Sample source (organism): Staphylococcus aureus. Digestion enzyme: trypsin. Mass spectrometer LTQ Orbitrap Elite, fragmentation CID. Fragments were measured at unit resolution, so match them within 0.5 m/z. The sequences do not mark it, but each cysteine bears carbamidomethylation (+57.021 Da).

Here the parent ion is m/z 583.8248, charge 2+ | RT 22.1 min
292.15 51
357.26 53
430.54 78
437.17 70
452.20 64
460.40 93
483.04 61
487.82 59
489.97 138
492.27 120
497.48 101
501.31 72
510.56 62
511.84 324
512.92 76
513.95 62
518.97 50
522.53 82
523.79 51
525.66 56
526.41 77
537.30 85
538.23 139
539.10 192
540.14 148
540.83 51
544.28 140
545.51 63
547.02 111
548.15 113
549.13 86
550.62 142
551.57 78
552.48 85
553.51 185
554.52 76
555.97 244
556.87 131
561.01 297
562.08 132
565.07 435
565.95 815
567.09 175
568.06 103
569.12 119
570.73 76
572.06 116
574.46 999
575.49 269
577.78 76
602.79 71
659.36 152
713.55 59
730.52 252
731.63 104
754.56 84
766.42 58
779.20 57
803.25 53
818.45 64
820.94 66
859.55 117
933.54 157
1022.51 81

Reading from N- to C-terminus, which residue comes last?
Lysine, i.e. K.

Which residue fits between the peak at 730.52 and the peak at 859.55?
The peaks are 129.03 apart, matching glutamate (E) with residue mass 129.04.

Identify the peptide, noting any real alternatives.
SGYEAAKLLSK
Confidence: near certain, 99%

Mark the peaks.
- y4, 460.40
- y6, 659.36
- y7, 730.52
- y8, 859.55
- y8++, 430.54
- y9, 1022.51
- y9++, 511.84
- b4, 437.17
- b9, 933.54
- y7-NH3, 713.55
- prec-H2O++, 574.46
- y7 M+1, 731.63

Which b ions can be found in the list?
b4 and b9.